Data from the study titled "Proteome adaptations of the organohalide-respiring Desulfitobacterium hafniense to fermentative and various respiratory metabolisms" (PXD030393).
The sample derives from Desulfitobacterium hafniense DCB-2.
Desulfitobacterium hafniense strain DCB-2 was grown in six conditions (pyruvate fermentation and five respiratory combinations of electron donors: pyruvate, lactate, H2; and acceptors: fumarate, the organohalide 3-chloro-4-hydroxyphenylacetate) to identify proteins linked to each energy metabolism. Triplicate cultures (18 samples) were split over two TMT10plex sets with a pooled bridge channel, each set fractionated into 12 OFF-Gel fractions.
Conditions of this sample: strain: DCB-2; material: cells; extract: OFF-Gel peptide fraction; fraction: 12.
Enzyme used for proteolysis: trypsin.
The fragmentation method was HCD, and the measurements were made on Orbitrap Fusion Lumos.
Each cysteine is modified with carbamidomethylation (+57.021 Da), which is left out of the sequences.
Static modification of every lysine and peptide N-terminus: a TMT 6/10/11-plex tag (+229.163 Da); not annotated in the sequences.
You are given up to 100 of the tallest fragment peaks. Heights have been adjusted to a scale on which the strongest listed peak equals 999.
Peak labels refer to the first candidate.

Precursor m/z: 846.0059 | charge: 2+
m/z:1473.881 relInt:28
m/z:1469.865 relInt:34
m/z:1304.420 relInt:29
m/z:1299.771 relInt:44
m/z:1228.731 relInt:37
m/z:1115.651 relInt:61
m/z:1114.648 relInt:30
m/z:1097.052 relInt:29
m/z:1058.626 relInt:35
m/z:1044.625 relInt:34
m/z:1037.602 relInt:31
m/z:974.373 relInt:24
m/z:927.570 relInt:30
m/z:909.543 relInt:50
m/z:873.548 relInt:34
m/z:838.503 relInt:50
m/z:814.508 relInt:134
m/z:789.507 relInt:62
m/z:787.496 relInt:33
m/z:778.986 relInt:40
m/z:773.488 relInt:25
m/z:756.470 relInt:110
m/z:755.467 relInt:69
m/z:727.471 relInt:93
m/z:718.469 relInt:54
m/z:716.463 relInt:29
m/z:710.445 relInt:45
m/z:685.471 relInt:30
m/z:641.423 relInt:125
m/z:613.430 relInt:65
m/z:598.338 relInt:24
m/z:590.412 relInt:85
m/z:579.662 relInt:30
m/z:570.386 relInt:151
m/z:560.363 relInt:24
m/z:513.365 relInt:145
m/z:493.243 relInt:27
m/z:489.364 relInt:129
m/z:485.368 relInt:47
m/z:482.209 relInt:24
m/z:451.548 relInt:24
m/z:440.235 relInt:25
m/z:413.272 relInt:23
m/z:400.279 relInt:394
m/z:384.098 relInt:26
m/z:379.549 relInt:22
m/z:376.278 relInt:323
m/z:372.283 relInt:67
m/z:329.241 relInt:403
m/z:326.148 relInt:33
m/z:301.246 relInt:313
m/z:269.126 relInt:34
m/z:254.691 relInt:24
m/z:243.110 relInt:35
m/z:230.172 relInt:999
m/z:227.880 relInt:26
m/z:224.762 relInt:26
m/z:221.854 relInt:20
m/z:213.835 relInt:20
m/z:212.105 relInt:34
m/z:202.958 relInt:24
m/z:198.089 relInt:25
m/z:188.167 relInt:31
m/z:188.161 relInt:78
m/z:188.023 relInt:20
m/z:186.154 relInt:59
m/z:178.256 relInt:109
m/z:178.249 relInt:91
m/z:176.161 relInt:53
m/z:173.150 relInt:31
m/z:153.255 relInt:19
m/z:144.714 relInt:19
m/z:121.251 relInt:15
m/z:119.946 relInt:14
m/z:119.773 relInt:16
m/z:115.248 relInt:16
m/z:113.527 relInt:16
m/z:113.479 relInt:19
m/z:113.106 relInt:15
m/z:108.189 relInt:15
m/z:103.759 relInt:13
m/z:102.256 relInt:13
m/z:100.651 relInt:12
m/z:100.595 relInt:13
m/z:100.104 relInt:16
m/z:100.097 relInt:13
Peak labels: 230.172 = whole tag | 243.110 = internal GAN | 301.246 = a1 | 329.241 = b1 | 372.283 = a2 | 376.278 = y1 | 400.279 = b2 | 485.368 = a3 | 489.364 = y2 | 513.365 = b3 | 570.386 = b4 | 590.412 = y3 | 613.430 = a5 | 641.423 = b5 | 718.469 = y4 | 727.471 = a6 | 755.467 = b6 | 789.507 = y5 | 838.503 = b7-64 | 909.543 = b8-64 | 1037.602 = b9-64 | 1114.648 = y9-64
Rank 1: VALGANM(+15.99)AQTIK, high, 99%
PTMs: oxidation on M7; Calculated monoisotopic mass: 1689.9853 Da; Error: +7.0 ppm; Cleavages seen: 11 of 11; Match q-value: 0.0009; Protein match: Pyruvate:ferredoxin oxidoreductase (Dhaf_0054, B8FY18); Location: 1044-1055; Cleavage: one end was not made by the enzyme; Residues the ladder does not order: none